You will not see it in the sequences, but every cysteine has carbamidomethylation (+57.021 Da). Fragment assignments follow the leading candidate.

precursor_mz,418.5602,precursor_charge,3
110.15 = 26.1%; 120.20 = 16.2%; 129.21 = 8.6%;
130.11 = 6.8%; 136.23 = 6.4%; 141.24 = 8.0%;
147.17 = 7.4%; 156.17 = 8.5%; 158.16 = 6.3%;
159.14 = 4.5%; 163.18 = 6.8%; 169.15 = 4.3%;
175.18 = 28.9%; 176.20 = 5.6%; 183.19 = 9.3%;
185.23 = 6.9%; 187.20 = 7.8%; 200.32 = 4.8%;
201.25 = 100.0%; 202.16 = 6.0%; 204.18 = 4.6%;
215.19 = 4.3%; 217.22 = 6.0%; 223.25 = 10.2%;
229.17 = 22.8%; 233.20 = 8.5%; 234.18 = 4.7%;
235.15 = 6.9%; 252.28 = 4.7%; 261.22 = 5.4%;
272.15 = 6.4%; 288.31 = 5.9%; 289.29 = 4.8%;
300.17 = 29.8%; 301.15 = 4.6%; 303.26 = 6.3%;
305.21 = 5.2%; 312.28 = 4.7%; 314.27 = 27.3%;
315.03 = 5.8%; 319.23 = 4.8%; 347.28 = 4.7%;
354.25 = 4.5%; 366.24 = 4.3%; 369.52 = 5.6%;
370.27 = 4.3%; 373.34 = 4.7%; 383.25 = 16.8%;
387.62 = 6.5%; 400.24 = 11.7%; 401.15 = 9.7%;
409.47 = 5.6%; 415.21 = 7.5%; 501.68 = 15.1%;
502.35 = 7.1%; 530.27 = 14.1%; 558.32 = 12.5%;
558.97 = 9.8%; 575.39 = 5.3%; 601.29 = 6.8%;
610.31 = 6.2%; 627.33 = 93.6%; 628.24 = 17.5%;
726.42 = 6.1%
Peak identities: 175.18: y_1, 312.28: y_2, 383.25: y_3, 530.27: y_4, 726.42: y_6, 229.17: b_2, 300.17: b_3, 415.21: b_4, 366.24: y_3-NH3, 201.25: a_2, 272.15: a_3, 314.27: y_5(2+) or b_6(2+), 627.33: y_5 or b_6, 110.15: imm(H), 120.20: imm(F)
Candidate: DIADLVPFAHR
Reliability: high, 99%
Modifications: none; Monoisotopic mass: 1252.6564 Da; Mass error: +1.9 ppm; Bond coverage: 8 of 10; Neutral mass: 1252.659 Da; Order not shown by the fragments: D1-I2, V6-P7

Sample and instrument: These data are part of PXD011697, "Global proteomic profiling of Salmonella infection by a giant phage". In terms of species, the sample is from Salmonella phage SPN3US. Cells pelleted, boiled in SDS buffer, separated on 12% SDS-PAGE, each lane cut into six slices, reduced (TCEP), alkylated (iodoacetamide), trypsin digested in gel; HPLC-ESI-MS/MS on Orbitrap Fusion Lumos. Sample details: material: cells; medium: M9CA medium with glucose. Digest: trypsin. These spectra were measured on Orbitrap Fusion Lumos. Fragment tolerance: 0.5 m/z.